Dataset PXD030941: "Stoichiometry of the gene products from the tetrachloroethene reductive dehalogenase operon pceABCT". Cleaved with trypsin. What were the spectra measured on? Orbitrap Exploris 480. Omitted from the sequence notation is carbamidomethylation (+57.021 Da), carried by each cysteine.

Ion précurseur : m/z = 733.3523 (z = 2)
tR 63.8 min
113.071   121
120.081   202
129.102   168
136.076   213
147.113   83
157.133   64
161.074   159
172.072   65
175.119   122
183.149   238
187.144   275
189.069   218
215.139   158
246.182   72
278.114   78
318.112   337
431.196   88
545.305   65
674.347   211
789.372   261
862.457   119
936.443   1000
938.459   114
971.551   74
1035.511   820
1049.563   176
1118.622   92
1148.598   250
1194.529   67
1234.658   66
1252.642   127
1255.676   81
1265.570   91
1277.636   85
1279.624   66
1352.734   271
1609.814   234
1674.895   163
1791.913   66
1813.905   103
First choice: GMEIVFDEEQLR
Assignment confidence: 0.99
Chemical formula: C63H100N16O22S; Precursor mass error: -1.2 ppm
Peak annotations:
- 120.081: F immonium
- 161.074: a2
- 175.119: y1
- 189.069: b2
- 318.112: b3
- 431.196: b4
- 545.305: y4
- 674.347: y5
- 789.372: y6
- 936.443: y7
- 1035.511: y8
- 1148.598: y9
- 1277.636: y10
Another precursor seems to contribute: GNPIGFPCPHFAQINEAVVK/3 at m/z 732.37, with y1 147.113, b2 172.072, y2 246.182, y9 971.551, y10 1118.622, y11 1255.676, y12 1352.734, y14 1609.814, y16 1813.905